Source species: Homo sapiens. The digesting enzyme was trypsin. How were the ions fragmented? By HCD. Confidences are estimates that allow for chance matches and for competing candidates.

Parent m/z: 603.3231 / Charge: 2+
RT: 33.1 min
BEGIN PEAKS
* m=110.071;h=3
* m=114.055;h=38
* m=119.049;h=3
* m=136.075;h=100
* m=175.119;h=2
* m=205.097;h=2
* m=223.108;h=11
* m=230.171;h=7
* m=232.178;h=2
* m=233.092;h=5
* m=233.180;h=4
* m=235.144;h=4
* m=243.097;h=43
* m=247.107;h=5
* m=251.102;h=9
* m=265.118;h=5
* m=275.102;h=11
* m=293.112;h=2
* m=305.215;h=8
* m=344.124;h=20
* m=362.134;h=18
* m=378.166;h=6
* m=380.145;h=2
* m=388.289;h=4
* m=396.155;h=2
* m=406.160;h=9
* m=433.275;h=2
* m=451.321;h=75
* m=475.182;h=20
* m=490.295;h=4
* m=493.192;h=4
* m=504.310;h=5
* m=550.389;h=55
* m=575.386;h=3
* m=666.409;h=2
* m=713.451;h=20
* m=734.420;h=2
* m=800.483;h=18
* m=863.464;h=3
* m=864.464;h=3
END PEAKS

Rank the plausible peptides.
1. (ac)-AEYSYVK(tmtpro) [99%]

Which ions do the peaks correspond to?
ion	m/z
y1	451.321
y2	550.389
y3	713.451
y4	800.483
b1	114.055
b2	243.097
b3	406.160
b4	493.192
b4-18	475.182
a3	378.166
internal YS-28	223.108
internal YS-18	233.092
internal YS	251.102
internal EY-28	265.118
internal EY-18	275.102
internal EY	293.112
internal EYS-18	362.134
internal EYS	380.145
immonium Y	136.075
whole tag	305.215

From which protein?
Protein FRG1 (FRG1, Q14331), residues 2 to 8.

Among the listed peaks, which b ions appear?
b1, b2, b3 and b4.